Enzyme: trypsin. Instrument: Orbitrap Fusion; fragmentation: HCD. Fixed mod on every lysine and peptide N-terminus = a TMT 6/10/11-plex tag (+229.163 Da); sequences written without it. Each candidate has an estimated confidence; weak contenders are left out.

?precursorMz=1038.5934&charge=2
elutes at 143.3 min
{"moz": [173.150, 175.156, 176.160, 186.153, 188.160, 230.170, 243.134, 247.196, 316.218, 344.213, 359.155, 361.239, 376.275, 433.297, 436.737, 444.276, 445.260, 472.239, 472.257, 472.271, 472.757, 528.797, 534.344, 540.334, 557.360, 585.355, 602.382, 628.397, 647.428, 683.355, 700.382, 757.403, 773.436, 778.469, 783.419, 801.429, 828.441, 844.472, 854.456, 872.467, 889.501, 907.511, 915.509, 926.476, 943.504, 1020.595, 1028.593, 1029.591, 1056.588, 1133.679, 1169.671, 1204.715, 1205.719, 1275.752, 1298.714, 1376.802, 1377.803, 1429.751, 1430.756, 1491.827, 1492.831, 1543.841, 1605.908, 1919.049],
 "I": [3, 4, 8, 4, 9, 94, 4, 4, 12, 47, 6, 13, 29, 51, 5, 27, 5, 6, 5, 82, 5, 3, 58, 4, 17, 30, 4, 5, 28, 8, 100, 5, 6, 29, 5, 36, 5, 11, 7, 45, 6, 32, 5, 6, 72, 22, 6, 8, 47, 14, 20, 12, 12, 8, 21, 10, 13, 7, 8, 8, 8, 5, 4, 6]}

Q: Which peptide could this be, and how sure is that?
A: NQIDTAALIEMLTGK - very high, 99%

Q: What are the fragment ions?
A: {"cleaved tag": 230.17, "int(IE)": 243.13, "a1": 316.22, "b1": 344.21, "int(DTAA)": 359.16, "y1": 376.28, "y2": 433.30, "a2": 444.28, "b2": 472.27, "y3": 534.34, "a3": 557.36, "b3": 585.36, "y4": 647.43, "b4-NH3": 683.36, "b4": 700.38, "a5": 773.44, "y5": 778.47, "b5-H2O": 783.42, "b5": 801.43, "a6": 844.47, "b6-H2O": 854.46, "b6": 872.47, "y6-H2O": 889.50, "y6": 907.51, "a7": 915.51, "b7-NH3": 926.48, "b7": 943.50, "y7": 1020.60, "a8": 1028.59, "precursor-H2O++": 1029.59, "b8": 1056.59, "y8": 1133.68, "b9": 1169.67, "y9": 1204.72, "y9 isotope": 1205.72, "y10": 1275.75, "b10": 1298.71, "y11": 1376.80, "y11 isotope": 1377.80, "b11": 1429.75, "b11 isotope": 1430.76, "y12": 1491.83, "y12 isotope": 1492.83}

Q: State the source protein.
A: Myosin regulatory light chain 2 (Mlc2, P18432), residues 199 to 213; it is shared, with other genes numbering 1.